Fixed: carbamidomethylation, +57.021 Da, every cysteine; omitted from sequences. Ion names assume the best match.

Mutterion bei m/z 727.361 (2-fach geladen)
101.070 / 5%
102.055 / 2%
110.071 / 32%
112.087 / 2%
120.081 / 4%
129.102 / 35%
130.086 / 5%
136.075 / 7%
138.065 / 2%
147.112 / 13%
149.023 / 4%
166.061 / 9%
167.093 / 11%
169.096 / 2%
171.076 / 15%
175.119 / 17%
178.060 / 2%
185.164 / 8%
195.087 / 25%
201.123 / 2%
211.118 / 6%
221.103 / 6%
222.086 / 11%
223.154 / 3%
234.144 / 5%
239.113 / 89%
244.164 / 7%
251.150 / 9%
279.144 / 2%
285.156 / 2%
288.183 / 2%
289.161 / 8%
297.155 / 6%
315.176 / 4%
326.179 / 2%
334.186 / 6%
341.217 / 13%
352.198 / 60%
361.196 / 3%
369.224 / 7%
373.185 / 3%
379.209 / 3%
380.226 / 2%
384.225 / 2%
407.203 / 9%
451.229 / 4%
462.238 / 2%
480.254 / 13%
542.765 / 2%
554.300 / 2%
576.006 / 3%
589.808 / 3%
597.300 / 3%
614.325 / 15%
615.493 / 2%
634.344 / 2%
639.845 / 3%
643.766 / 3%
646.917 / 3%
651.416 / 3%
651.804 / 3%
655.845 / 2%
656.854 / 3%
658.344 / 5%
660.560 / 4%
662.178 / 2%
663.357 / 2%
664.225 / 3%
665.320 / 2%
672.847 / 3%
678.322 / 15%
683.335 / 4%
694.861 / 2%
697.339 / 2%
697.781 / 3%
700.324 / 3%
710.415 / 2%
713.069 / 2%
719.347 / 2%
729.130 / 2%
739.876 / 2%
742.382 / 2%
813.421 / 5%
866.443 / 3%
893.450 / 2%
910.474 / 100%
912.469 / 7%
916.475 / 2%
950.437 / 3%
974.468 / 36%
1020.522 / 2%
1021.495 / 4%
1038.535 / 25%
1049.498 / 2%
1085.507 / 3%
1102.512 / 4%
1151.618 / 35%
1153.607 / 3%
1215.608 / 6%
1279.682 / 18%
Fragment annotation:
101.070,imm Q
110.071,imm H
112.087,imm R-NH3
175.119,y(1)
211.118,a(2)
221.103,b(2)-H2O
239.113,b(2)
297.155,internal QPA
315.176,y(3)-CH4SO
334.186,b(3)-H2O
352.198,b(3)
379.209,internal HLQ
462.238,b(4)-H2O
480.254,b(4)
542.765,y(10)-H2O 2+
614.325,y(6)-CH4SO
678.322,y(6)
742.382,y(7)-CH4SO
813.421,y(8)-CH4SO
910.474,y(9)-CH4SO
974.468,y(9)
1038.535,y(10)-CH4SO
1085.507,y(10)-NH3
1151.618,y(11)-CH4SO
1215.608,y(11)
Interpretation: THLQPAQPTTM(+15.99)GR
How sure: highly likely
Could also be: none close
Mods: oxidation on M11; Theoretical neutral mass: 1452.7143 Da; Cleavages seen: 5 of 12; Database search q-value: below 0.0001; Protein match: Adenylosuccinate lyase (ASL, G4VQX9); Precursor neutral mass: 1452.707 Da; Order not fixed by the main ion series: T1-H2, P5-Q7, P8-G12

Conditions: Origin (species): Schistosoma mansoni. Sample conditions: material: male posterior third (back end); time: adult, 45 days after mouse infection; sex: male. The enzyme used for digestion was trypsin.